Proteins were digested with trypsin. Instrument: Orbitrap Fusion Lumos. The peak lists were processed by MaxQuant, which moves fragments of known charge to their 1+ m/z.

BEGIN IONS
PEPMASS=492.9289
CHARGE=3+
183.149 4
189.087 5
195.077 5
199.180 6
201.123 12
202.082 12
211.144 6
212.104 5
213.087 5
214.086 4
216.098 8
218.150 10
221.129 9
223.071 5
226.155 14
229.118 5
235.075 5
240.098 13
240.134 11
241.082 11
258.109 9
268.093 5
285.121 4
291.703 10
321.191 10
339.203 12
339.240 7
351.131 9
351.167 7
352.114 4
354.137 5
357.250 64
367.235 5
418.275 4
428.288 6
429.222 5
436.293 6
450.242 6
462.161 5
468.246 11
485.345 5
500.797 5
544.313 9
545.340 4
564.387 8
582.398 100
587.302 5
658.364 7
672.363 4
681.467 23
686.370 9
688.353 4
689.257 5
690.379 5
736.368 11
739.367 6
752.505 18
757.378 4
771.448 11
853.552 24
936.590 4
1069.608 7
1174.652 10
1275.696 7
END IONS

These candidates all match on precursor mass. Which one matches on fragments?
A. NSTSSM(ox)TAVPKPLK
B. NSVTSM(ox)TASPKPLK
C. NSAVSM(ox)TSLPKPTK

Choose A, NSTSSM(ox)TAVPKPLK.

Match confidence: confident
Interpreted peaks: 582.398 is y5; 357.250 is y3; 853.552 is y8; 681.467 is y6; 752.505 is y7; 226.155 is internal-PK; 202.082 is b2; 291.703 is y5++; 1174.652 is y11; 544.313 is y10++; 1069.608 is y10-H2O; 1275.696 is y12; 339.240 is y3-H2O; 211.144 is internal-PL; 436.293 is internal-PKPL; 485.345 is y4; 235.075 is internal-SM(ox); 189.087 is internal-ST; 500.797 is y9++; 183.149 is internal-PL-CO; 936.590 is y9-CH4SO; 285.121 is b3-H2O; 418.275 is y8-H2O++